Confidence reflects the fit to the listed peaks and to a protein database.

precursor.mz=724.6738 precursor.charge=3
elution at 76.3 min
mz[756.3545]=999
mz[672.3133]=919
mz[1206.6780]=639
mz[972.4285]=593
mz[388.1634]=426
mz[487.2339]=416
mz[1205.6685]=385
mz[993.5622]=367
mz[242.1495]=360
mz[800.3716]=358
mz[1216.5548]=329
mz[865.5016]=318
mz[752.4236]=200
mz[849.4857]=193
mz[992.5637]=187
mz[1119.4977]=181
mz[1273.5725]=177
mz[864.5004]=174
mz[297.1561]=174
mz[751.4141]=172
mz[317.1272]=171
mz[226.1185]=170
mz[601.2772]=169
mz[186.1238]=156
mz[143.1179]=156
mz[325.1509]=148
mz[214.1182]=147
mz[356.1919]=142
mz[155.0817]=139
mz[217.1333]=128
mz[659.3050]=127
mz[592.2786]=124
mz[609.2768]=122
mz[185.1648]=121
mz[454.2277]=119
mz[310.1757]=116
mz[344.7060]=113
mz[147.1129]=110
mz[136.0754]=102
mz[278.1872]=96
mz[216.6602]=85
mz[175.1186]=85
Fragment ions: 756.35 y6, 672.31 b6, 972.43 y8, 388.16 b3, 487.23 b4, 800.37 b8, 1216.55 y10, 1119.50 y9, 1273.57 y11, 317.13 b2, 601.28 b5, 186.12 internal VN-CO, 214.12 internal VN, 356.19 internal AVNA, 155.08 internal GP, 659.31 y5, 310.18 y2, 147.11 y1, 136.08 imm. Y
Proposed sequence: (cam)-VC(cam)AVNAAGVGPFSEPSDFYK
Probability: 90%
PTMs: carbamidomethylation on the N-terminus and carbamidomethylation on C2 | Elemental formula: C97H142N24O31S | Bonds covered: 14 of 19 | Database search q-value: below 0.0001 | From protein: Titin (Ttn, A2ASS6) | Residues: 28929-28948 | Taxon: Mus musculus | Precursor neutral mass: 2171.000 Da | Order not shown by the fragments: V1-C2, A7-G8, S13-E14, S16-F18

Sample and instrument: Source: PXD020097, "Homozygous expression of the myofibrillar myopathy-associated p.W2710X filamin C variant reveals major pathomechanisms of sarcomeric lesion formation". Organism: Mus musculus. Recorded for this sample: material: soleus muscle fiber sarcoplasm, laser-microdissected; extract: tryptic digest. Cleavage enzyme: trypsin. Run on Q Exactive.